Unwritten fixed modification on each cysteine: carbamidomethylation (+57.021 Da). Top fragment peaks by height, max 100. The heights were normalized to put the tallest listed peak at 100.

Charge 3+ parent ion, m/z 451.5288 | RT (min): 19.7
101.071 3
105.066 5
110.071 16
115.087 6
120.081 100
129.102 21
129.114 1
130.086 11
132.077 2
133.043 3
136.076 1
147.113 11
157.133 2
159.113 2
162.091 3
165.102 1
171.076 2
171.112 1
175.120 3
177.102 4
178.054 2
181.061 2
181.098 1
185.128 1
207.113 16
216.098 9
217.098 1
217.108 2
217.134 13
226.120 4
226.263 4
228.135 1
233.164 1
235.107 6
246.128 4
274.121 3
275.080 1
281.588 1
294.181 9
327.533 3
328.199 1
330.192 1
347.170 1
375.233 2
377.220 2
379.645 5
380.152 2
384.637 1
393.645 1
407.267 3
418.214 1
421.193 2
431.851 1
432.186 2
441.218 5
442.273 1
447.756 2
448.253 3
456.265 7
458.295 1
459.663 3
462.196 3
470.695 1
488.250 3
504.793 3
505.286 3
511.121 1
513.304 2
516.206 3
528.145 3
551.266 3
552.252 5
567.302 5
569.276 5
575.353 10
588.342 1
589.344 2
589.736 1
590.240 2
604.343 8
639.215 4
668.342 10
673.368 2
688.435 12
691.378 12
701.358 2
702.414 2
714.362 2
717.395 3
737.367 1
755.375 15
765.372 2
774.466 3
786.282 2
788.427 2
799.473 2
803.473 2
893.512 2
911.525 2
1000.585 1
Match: NCPDKFCLFK with an aluminium ion in place of three protons (+23.958 Da) (unlocalised) [fair]
Assigned peaks: [(147.11, "y1"), (294.18, "y2"), (407.27, "y3"), (567.30, "y4"), (714.36, "y5"), (275.08, "b2"), (511.12, "b4"), (639.22, "b5"), (786.28, "b6"), (393.65, "b6(2+)"), (129.10, "y1-H2O"), (130.09, "y1-NH3"), (384.64, "b6-H2O(2+)"), (421.19, "FCL internal"), (120.08, "immonium F"), (133.04, "immonium C(cam)")]

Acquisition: Protein digestion was performed with trypsin. Data acquired on Orbitrap Exploris 480.